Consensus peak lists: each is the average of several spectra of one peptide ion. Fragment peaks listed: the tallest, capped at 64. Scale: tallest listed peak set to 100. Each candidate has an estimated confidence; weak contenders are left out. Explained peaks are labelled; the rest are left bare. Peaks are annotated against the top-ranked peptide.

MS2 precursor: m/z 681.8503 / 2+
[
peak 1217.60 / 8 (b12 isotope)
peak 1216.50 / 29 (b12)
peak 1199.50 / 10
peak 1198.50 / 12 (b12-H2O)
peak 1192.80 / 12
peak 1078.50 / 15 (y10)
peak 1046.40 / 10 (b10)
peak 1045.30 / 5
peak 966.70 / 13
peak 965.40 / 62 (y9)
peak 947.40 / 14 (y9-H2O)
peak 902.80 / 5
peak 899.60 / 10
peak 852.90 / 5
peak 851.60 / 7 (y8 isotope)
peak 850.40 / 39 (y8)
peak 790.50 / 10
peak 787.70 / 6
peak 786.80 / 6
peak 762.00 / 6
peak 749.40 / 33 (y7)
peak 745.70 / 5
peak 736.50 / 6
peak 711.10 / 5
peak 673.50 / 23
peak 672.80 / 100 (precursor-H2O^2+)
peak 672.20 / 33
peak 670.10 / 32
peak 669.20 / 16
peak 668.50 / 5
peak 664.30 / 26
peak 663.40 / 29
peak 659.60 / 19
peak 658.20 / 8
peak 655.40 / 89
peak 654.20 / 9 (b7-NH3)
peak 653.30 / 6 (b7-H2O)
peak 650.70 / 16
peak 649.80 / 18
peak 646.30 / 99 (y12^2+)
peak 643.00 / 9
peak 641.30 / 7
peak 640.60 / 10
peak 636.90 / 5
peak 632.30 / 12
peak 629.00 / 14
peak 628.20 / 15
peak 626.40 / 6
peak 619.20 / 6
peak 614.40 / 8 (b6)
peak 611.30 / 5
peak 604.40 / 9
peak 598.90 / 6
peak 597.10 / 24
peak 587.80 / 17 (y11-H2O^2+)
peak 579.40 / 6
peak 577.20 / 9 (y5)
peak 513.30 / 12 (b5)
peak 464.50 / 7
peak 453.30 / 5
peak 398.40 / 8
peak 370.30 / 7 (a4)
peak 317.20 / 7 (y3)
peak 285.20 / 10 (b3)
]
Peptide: AVNLDTGDLM(+15.99)AVK, firm, 99%
Mods: oxidation on M10; Monoisotopic mass: 1361.6861 Da

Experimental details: This sample is of Schizosaccharomyces pombe origin. For these spectra the fragmentation method was CID. Expect fragment mass errors of up to 0.5 m/z.